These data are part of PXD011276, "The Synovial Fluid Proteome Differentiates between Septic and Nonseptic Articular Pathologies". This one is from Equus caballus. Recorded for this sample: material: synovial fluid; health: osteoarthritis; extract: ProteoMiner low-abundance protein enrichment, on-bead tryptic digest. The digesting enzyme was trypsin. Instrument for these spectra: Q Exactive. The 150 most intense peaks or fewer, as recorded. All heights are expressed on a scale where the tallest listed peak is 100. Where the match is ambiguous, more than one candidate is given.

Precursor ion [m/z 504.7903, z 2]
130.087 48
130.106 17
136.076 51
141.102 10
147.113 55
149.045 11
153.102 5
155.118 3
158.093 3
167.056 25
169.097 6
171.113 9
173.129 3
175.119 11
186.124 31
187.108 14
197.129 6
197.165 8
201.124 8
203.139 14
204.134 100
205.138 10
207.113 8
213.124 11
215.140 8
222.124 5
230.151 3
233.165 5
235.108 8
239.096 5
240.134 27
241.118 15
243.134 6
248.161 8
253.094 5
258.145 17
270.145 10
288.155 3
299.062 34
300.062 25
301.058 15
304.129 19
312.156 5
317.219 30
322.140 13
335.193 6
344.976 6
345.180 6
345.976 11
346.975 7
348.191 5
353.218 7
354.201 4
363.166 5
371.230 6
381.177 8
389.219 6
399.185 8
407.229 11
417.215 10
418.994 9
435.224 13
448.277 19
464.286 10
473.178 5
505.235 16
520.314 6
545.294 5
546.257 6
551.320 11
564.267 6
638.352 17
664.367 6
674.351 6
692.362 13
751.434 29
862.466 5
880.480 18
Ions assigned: 130.087 y1-NH3; 147.113 y1; 171.113 int(IG); 173.129 int(LS-CO); 186.124 y2-H2O; 187.108 y2-NH3; 201.124 int(LS); 204.134 y2; 205.138 y2 13C; 207.113 int(SF-CO); 215.140 int(EL-CO); 230.151 a2; 235.108 int(SF); 240.134 b2-H2O; 241.118 b2-NH3; 243.134 int(EL); 258.145 b2; 270.145 int(LSS-H2O); 288.155 int(LSS); 304.129 int(SSF-H2O); 317.219 y3; 322.140 int(SSF); 348.191 int(SFI); 353.218 b3-H2O; 354.201 b3-NH3; 371.230 b3; 435.224 int(LSSF); 464.286 y4; 545.294 b5; 551.320 y5; 638.352 y6; 664.367 a6; 674.351 b6-H2O; 692.362 b6; 751.434 y7; 862.466 b8; 880.480 y8
Match: KELSSFIGK
P(correct): 99%
Mods: none; Formula: C46H77N11O14; Theoretical neutral mass: 1007.5651 Da; Precursor error: +0.9 ppm; Matched intensity: 58%; Cleavages seen: 8 of 8; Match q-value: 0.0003; Source protein: Vitamin D-binding protein (GC, F6T0P6); Location: 408-416; Organism: Equus caballus; Measured neutral mass: 1007.566 Da; Residues whose order the peaks leave open: none